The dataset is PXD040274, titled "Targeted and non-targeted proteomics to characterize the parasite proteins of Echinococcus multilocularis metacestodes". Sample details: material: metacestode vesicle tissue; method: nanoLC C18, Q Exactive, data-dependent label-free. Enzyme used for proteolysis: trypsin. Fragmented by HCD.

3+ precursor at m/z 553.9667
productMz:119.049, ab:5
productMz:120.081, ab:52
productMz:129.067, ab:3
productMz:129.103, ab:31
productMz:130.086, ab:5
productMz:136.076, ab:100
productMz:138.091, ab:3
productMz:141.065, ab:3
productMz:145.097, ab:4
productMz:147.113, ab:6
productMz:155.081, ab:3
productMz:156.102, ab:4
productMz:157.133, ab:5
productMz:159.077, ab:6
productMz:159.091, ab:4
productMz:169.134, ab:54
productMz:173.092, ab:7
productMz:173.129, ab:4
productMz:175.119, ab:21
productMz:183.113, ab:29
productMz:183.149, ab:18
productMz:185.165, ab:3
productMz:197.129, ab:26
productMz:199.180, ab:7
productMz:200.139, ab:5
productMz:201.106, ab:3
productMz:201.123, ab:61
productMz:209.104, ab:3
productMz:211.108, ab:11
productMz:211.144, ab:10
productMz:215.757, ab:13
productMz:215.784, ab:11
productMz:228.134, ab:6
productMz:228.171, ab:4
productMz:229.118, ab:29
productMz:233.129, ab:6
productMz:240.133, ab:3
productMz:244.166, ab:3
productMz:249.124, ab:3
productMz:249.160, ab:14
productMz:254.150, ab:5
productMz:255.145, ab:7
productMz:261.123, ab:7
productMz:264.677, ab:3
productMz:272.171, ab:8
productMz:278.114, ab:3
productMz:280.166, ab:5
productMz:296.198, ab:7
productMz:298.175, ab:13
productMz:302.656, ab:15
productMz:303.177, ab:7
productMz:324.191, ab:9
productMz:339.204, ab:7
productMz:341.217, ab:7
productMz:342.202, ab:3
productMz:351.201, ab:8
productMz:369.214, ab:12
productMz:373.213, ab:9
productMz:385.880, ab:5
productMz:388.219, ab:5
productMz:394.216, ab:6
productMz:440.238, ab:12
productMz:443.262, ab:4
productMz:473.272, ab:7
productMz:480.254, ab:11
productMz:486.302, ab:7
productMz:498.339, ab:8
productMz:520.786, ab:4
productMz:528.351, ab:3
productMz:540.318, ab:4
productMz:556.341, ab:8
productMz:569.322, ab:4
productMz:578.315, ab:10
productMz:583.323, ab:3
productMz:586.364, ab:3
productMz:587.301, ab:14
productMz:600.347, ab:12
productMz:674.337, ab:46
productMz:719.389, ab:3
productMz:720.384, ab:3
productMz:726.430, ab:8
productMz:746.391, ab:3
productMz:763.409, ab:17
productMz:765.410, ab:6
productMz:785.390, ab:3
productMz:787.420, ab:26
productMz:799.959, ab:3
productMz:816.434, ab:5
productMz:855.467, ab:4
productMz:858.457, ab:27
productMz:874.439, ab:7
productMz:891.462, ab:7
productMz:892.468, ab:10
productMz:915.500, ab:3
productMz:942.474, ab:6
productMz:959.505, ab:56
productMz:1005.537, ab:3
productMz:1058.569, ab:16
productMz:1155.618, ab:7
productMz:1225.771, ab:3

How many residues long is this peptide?
It has 14 residues.

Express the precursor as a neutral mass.
It is 1658.878 Da, since (m/z − 1.00728) × 3 gives that value.

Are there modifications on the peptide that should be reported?
No, there is none to report.

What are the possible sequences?
EVIYPVTAISFHQR
Estimated probability: 0.99

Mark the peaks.
| m/z | ion |
|---|---|
| 175.12 | y1 |
| 303.18 | y2 |
| 440.24 | y3 |
| 587.30 | y4 |
| 674.34 | y5 |
| 787.42 | y6 |
| 394.22 | y6++ |
| 858.46 | y7 |
| 959.51 | y8 |
| 480.25 | y8++ |
| 1058.57 | y9 |
| 1155.62 | y10 |
| 578.32 | y10++ |
| 229.12 | b2 |
| 342.20 | b3 |
| 942.47 | y8-NH3 |
| 520.79 | y9-H2O++ |
| 211.11 | b2-H2O |
| 324.19 | b3-H2O |
| 855.47 | b8-H2O |
| 201.12 | a2 |
| 145.10 | TA-CO internal |
| 155.08 | TA-H2O internal |
| 169.13 | PV-CO internal |
| 173.09 | TA internal |
| 197.13 | PV internal |
| 233.13 | YP-CO internal |
| 261.12 | YP internal |
| 280.17 | PVT-H2O internal |
| 298.18 | PVT internal |
| 369.21 | PVTA internal |
| 473.27 | VIYP internal |
| 120.08 | F immonium |
| 136.08 | Y immonium |
Probably co-isolated: SKNLLPLQYNLTPR (3+), giving y2 272.17, b4 443.26, y4 486.30, b5 556.34, y5 600.35, y6 763.41, y7 891.46